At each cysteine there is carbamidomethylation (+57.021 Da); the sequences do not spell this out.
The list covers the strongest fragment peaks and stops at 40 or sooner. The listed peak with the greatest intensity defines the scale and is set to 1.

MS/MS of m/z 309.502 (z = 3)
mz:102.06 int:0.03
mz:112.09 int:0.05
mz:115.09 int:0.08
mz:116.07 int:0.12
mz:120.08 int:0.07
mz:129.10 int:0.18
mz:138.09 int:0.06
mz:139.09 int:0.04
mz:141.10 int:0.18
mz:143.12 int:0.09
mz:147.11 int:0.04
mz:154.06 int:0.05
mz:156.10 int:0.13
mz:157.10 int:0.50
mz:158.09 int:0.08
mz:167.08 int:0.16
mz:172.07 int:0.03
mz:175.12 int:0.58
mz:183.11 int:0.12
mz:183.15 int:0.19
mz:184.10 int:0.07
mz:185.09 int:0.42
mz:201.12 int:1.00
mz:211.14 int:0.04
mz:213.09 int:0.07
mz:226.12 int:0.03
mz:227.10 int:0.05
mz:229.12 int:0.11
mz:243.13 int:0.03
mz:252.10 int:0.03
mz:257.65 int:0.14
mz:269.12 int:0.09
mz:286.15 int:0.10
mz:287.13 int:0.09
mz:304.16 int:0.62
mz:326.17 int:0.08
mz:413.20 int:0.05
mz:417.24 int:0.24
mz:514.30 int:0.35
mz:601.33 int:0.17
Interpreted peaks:
immonium E: 102.06
immonium R-NH3: 112.09
internal PS-CO: 157.10
y1-NH3: 158.09
internal PS-H2O: 167.08
y1: 175.12
internal LP-CO: 183.15
internal PS: 185.09
a2: 201.12
internal LP: 211.14
b2: 229.12
internal IE: 243.13
y4++: 257.65
y2-H2O: 286.15
y2-NH3: 287.13
y2: 304.16
b3: 326.17
b4: 413.20
y3: 417.24
y4: 514.30
y5: 601.33
Ranked matches:
1. DLPSPIER, probability 99%
Modifications: none; Calculated monoisotopic mass: 925.4869 Da; Order taken from the database: D1-L2

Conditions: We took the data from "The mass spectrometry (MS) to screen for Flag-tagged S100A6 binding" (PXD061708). The sample was prepared from Homo sapiens. Proteolysis was carried out with trypsin. Instrument and fragmentation method: Q Exactive, HCD.